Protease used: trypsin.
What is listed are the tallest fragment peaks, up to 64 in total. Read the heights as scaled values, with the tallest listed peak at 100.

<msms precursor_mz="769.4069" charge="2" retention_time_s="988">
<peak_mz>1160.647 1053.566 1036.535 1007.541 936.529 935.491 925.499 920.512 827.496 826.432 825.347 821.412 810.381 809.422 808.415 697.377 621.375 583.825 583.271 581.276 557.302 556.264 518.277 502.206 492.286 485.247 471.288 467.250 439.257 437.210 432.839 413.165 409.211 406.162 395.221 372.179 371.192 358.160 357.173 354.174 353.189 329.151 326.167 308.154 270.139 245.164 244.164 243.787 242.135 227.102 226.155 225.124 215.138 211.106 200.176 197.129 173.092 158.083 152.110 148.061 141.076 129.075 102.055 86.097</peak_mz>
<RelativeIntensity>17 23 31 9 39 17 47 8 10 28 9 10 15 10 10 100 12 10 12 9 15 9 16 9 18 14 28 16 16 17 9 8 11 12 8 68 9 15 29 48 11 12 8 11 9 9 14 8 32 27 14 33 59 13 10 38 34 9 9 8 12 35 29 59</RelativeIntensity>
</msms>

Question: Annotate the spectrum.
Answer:
| m/z | ion |
|---|---|
| 244.164 | y2 +PK |
| 471.288 | y4 +VQ |
| 697.377 | y6 +PE |
| 826.432 | y7 +E |
| 925.499 | y8 +V |
| 1053.566 | y9 +Q |
| 583.825 | y10 2+ +I |
| 372.179 | b3 +EIE |
| 485.247 | b4 +I |
| 226.155 | y2-H2O |
| 808.415 | y7-H2O |
| 809.422 | y7-NH3 |
| 1036.535 | y9-NH3 |
| 518.277 | y9-H2O 2+ |
| 225.124 | b2-H2O |
| 354.174 | b3-H2O |
| 467.250 | b4-H2O |
| 102.055 | a1 |
| 215.138 | a2 |
| 227.102 | int(EP) |
| 326.167 | int(VEP) |
| 357.173 | int(QVE) |
| 371.192 | int(EIQ) |
| 86.097 | L/I immonium |

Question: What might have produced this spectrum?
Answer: EIEIQVEPEVQPK
Conf.: 99%

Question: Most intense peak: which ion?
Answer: Peak at m/z 697.377, assigned y6: the last 6 residues (PEVQPK), charge 1+.

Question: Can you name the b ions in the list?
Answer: b3 and b4.